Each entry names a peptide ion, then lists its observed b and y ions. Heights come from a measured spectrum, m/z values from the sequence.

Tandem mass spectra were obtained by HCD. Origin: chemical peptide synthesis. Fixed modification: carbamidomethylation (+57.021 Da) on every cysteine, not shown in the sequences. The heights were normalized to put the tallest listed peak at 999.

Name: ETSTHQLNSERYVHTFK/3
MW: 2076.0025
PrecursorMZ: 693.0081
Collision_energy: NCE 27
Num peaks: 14
147.113 799 y1+
231.098 200 b2+
294.181 799 y2+
395.229 400 y3+
640.823 200 y10++
684.295 400 b6+
697.365 599 y11++
761.394 999 y12++
773.368 200 b13++
829.924 999 y13++
841.898 599 b14++
880.447 400 y14++
892.422 400 b15++
923.963 999 y15++

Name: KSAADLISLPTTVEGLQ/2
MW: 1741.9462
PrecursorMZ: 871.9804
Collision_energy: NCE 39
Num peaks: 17
147.076 290 y1+
216.134 50 b2+
260.160 70 y2+
287.171 40 b3+
317.182 40 y3+
358.208 80 b4+
393.721 40 b8++
450.263 20 b9++
473.235 240 b5+
498.790 20 b10++
586.320 370 b6+
699.404 420 b7+
786.436 350 b8+
899.520 999 b9+
996.572 20 b10+
1097.620 50 b11+
1198.668 60 b12+

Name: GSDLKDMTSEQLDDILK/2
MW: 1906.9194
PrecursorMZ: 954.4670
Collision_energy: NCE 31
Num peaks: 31
145.061 30 b2+
147.113 460 y1+
260.088 839 b3+
260.197 589 y2+
373.172 360 b4+
373.281 340 y3+
488.308 420 y4+
501.267 90 b5+
596.761 100 b11++
603.335 270 y5+
616.294 599 b6+
653.303 110 b12++
716.419 230 y6+
747.334 330 b7+
768.385 579 y13++
824.927 450 y14++
844.477 180 y7+
848.382 240 b8+
882.440 120 y15++
925.956 150 y16++
935.414 80 b9+
973.520 190 y8+
1060.552 460 y9+
1064.456 170 b10+
1161.600 559 y10+
1192.515 140 b11+
1292.640 490 y11+
1305.599 70 b12+
1407.667 999 y12+
1420.626 90 b13+
1648.737 80 b15+

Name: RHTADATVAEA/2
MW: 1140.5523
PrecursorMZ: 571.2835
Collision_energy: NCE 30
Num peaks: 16
219.098 190 y2+
290.135 241 y3+
291.143 34 b5++
294.167 52 b2+
326.662 138 b6++
377.186 810 b7++
426.720 672 b8++
462.238 655 b9++
466.252 34 b4+
526.760 224 b10++
581.279 155 b5+
652.316 155 b6+
753.364 879 b7+
852.432 999 b8+
923.469 947 b9+
1052.512 34 b10+

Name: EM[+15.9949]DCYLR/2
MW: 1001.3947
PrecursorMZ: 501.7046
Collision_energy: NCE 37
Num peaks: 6
175.119 789 y1+
277.085 20 b2+
288.203 490 y2+
451.266 579 y3+
611.297 679 y4+
726.324 999 y5+

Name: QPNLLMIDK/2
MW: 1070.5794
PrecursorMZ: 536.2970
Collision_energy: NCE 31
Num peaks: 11
147.113 448 y1+
226.119 102 b2+
262.140 922 y2+
375.224 525 y3+
472.268 115 y8++
506.264 973 y4+
619.348 999 y5+
732.432 205 y6+
846.475 397 y7+
925.481 51 b8+
943.528 38 y8+